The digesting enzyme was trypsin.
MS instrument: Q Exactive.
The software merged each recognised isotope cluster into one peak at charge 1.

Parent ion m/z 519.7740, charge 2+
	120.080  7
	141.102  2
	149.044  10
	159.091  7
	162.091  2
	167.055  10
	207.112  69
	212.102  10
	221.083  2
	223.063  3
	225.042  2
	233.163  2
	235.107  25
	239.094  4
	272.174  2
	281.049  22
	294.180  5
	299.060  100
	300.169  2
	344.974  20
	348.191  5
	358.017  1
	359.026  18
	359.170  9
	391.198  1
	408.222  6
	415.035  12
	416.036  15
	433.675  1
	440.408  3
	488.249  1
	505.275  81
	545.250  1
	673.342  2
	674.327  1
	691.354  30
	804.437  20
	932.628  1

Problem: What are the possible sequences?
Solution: SFLWPNFK (almost certain)

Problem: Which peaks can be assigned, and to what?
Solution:
505.275 → y4
207.112 → a2
691.354 → y5
235.107 → b2
804.437 → y6
212.102 → internal PN
359.170 → internal PNF
120.080 → imm(F)
159.091 → imm(W)
408.222 → y3
294.180 → y2
348.191 → b3
300.169 → internal LW
272.174 → internal LW-CO
488.249 → y4-NH3
545.250 → internal WPNF
674.327 → y5-NH3
391.198 → y3-NH3

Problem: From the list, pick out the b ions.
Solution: b2 and b3.

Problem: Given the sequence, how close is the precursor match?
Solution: The theoretical value, m/z 519.7740, yields a relative error of 0.0 ppm.

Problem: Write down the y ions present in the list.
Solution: y2, y3, y4, y5 and y6.

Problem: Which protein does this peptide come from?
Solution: Protein TIC 214 (TIC214, P56785), residues 1745 to 1752 (not unique: other genes encoding it, 1).